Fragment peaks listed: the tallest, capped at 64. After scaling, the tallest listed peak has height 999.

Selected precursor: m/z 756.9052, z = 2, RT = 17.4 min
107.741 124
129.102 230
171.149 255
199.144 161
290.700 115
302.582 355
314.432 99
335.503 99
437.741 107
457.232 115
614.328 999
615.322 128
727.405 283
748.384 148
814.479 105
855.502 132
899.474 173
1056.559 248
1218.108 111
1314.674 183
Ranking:
1. VVEESNKIPVNER (good, 90%)
Modified residues: none
Molecular formula: C64H109N19O23
Calculated monoisotopic mass: 1511.7944 Da
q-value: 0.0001
Residues whose order the peaks leave open: S5-N6, P9-R13
What each peak is: a2 (171.149), b2 (199.144), b4 (457.232), y5 (614.328), y6 (727.405), prec-NH3^2 (748.384), y7 (855.502), b8 (899.474), y9 (1056.559), y11 (1314.674)

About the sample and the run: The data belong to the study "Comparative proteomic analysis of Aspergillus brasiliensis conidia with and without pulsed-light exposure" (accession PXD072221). Material from Aspergillus brasiliensis CBS 101740 was analysed. Experimental condition: strain: CBS 101740; material: conidia; treatment: untreated control; dose: 0 J/cm2. Proteolysis was carried out with trypsin. Mass spectrometer: Q Exactive HF.